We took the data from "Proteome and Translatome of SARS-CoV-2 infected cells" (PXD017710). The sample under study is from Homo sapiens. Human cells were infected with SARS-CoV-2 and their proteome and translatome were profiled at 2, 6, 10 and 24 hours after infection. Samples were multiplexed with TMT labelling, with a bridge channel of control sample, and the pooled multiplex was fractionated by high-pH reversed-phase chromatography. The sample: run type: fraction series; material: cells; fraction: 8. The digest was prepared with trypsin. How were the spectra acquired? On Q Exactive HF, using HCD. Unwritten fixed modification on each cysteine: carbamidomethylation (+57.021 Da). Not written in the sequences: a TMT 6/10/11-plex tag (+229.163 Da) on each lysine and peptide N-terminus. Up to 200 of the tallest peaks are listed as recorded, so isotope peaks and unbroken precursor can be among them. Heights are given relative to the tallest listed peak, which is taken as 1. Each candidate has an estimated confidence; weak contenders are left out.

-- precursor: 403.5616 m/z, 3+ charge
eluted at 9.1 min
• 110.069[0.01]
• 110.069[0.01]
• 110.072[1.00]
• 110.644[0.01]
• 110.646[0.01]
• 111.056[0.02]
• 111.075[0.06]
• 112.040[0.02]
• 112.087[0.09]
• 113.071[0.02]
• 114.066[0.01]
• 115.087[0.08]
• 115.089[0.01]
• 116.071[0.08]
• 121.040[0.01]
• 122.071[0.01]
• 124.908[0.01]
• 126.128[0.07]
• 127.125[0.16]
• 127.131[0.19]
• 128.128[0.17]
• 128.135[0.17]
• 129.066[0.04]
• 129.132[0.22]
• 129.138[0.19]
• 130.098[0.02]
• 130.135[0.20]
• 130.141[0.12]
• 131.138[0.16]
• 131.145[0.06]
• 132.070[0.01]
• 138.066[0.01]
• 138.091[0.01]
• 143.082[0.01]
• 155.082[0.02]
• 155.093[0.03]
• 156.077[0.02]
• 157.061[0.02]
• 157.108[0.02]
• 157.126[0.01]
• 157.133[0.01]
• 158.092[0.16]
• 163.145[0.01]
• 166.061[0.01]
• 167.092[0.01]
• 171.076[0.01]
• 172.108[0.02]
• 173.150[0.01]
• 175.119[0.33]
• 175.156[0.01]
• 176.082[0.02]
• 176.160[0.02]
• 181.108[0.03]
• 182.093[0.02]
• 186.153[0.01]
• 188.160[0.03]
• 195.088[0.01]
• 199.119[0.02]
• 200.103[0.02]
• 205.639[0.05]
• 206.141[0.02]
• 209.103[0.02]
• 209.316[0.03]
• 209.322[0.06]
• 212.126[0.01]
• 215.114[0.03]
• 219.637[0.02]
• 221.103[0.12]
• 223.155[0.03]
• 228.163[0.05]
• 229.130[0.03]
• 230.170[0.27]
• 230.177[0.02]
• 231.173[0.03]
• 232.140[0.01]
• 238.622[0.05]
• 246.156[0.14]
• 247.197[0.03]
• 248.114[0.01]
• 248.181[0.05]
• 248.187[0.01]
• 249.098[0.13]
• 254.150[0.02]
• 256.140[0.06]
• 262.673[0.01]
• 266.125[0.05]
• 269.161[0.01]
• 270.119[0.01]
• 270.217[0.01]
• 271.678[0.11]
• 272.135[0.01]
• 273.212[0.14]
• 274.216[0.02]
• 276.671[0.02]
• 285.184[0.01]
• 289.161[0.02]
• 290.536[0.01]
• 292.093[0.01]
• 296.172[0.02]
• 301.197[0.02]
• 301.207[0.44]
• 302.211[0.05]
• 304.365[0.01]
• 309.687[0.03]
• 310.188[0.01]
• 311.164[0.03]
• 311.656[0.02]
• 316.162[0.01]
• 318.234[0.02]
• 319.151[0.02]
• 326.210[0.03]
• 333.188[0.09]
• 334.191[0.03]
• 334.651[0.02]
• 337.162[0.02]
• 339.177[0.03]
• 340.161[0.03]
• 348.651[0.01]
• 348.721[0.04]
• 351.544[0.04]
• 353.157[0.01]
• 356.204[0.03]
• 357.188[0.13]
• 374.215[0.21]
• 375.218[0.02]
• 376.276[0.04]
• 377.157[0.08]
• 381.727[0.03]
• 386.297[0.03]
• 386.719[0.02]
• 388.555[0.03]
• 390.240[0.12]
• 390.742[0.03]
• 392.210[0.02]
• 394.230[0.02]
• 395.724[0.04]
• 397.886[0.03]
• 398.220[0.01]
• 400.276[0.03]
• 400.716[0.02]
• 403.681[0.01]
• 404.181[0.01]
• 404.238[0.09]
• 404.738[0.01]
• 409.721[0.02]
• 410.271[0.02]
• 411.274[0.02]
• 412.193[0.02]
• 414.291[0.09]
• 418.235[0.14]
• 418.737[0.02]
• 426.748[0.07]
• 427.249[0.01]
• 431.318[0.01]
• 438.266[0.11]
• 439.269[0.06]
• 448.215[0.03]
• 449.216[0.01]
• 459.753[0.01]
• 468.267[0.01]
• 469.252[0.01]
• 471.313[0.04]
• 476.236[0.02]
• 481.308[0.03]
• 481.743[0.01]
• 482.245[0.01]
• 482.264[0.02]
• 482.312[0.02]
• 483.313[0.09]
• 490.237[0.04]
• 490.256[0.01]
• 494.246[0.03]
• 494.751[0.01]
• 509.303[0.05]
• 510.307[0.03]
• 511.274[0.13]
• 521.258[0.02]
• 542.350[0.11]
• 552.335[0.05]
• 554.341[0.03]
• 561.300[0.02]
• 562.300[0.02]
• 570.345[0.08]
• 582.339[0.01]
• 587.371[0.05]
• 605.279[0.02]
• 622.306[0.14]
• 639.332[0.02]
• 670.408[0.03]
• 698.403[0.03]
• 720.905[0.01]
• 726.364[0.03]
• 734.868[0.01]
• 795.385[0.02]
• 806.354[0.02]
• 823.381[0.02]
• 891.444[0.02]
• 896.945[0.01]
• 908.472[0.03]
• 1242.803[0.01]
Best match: ALS[Dehydrated]SQHQAR, high, 85% / another sequence or form, very low, 15%
Mods: dehydration on S3
Formula: C48[13C]4H86N17[15N]O15
Calculated mass: 1207.6625 Da
Precursor error: +0.4 ppm
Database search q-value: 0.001
Source protein: Endoplasmic reticulum chaperone BiP (HSPA5, P11021)
Taxon: Homo sapiens
Measured neutral mass: 1207.663 Da
Residues whose order the peaks leave open: none
Ions assigned: 110.072: Imm-H, 112.087: Imm-R-NH3, 126.128: reporter ion, 127.125: reporter ion, 127.131: reporter ion, 128.128: reporter ion, 128.135: reporter ion, 129.066: int S[Dehydrated]S-CO, 129.132: reporter ion, 129.138: reporter ion, 130.135: reporter ion, 130.141: reporter ion, 131.138: reporter ion, 131.145: reporter ion, 157.061: int S[Dehydrated]S, 157.108: y(1)-H2O, 158.092: y(1)-NH3, 172.108: int QA-CO, 175.119: y(1), 200.103: int QA, 229.130: y(2)-NH3, 230.170: whole tag, 231.173: whole tag isotope, 246.156: y(2), 256.140: y(4)++, 266.125: int QH, 273.212: a(1), 274.216: a(1) isotope, 301.207: b(1), 302.211: b(1) isotope, 311.656: y(5)-NH3++, 337.162: int HQA, 353.157: int SQH, 356.204: y(3)-H2O, 357.188: y(3)-NH3, 374.215: y(3), 375.218: y(3) isotope, 386.297: a(2), 397.886: prec-NH3+++, 398.220: prec-NH3+++ isotope, 409.721: b(6)-NH3++, 414.291: b(2), 418.235: b(6)++, 418.737: b(6)++ isotope, 482.264: b(7)++, 483.313: b(3), 494.246: y(4)-NH3, 511.274: y(4), 542.350: a(4), 552.335: b(4)-H2O, 570.345: b(4), 622.306: y(5)-NH3, 639.332: y(5), 670.408: a(5), 698.403: b(5), 726.364: y(6), 795.385: y(7), 891.444: y(8)-NH3, 908.472: y(8)